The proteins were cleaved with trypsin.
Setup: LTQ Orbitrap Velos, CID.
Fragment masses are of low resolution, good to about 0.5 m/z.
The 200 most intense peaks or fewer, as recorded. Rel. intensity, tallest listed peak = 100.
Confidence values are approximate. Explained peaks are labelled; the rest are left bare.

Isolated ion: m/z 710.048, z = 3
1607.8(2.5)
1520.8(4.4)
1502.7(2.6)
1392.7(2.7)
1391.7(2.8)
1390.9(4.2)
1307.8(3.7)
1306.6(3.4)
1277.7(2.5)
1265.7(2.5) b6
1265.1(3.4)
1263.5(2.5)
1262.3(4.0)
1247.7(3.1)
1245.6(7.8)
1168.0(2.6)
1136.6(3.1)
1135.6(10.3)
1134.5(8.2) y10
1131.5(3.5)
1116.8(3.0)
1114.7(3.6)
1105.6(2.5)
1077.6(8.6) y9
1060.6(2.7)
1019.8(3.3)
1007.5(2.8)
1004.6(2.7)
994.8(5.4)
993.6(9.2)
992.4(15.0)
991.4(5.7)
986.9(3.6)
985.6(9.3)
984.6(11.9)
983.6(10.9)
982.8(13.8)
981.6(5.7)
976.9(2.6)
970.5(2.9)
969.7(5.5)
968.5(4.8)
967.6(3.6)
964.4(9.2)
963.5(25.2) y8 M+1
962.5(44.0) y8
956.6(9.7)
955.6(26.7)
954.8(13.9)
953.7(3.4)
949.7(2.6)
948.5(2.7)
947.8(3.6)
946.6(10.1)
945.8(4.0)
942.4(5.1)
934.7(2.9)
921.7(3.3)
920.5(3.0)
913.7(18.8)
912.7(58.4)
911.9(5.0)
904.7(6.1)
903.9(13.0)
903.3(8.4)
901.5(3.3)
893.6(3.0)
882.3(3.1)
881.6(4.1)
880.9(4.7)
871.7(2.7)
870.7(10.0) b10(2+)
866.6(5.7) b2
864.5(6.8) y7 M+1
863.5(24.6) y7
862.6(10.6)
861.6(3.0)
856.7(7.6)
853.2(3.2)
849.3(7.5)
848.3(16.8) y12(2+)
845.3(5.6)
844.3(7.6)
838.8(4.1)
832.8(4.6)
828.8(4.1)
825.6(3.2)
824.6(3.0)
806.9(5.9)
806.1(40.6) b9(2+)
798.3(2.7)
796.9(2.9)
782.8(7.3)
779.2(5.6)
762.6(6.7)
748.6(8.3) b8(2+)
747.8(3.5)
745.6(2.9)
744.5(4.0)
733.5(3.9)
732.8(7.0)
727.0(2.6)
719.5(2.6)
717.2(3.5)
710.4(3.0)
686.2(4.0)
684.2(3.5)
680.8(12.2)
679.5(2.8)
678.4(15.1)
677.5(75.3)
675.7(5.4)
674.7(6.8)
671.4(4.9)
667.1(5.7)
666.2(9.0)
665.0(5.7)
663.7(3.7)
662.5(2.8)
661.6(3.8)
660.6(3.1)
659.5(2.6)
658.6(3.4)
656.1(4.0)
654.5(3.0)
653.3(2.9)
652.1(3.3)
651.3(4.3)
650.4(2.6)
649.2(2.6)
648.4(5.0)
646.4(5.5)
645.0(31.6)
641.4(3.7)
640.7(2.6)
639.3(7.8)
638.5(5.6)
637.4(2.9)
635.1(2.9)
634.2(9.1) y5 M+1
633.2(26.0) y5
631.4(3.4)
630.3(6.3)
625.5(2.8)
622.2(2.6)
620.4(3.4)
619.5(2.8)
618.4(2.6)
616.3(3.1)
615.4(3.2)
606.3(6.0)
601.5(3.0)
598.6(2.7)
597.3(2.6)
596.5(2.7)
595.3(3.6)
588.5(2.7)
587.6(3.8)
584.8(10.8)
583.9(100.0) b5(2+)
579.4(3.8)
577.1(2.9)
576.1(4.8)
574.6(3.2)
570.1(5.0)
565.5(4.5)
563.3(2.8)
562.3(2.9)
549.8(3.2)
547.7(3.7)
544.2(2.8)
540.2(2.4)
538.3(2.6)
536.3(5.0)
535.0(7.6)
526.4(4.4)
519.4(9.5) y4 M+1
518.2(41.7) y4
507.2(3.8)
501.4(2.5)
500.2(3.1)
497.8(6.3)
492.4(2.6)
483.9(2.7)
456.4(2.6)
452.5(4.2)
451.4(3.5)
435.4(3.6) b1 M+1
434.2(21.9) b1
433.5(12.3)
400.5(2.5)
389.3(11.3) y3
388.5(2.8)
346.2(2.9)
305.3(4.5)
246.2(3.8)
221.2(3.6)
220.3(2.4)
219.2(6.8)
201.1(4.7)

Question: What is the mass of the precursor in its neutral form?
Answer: By the relation M = (m/z − 1.00728) × 3, M is 2127.122 Da.

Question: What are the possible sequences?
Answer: {"[iTRAQ8plex]-EK[iTRAQ8plex]QGDVTEDETIR": "99%"}